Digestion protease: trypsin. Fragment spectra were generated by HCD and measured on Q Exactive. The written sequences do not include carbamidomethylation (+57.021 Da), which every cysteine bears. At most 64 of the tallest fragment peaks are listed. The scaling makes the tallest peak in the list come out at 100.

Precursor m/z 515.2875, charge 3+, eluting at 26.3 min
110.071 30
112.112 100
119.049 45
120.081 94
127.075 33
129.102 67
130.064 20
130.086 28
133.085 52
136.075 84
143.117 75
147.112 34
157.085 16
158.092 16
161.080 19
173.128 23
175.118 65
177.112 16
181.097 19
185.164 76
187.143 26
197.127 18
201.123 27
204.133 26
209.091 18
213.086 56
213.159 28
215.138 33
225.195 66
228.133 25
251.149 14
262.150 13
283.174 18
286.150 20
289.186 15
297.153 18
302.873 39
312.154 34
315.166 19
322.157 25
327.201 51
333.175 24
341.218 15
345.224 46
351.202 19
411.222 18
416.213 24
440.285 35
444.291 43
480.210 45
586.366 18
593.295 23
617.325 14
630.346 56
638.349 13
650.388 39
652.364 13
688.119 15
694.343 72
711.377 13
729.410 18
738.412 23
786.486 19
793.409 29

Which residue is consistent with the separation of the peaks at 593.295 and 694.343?
It works out to 101.048, which fits threonine (T) (residue mass 101.048).

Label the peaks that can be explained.
147.11  y1 +K
204.13  y2 +G
333.18  y3 +E
480.21  y4 +M(ox)
593.30  y5 +I
297.15  y5^2+
694.34  y6 +T
793.41  y7 +V
213.16  b2 +VI
327.20  b4 +GG
440.29  b5 +L
652.36  b7 +PD
129.10  y1-18
130.09  y1-17
315.17  y3-18
416.21  y4-64
630.35  y6-64
729.41  y7-64
185.16  a2
228.13  internal-IGG
312.15  internal-PDV
341.22  internal-IGGL
411.22  internal-PDVV

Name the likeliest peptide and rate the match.
  VIGGLPDVVTIM(ox)EGK - probable

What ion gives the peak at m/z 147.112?
m/z: 147.112 | Ion: y1 | Description: the last residue (K), charge 1+

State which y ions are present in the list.
y1, y2, y3, y4, y5, y6 and y7.

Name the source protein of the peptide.
Myomesin 2 (Myom2, Q14BI5), residues 1346 to 1360.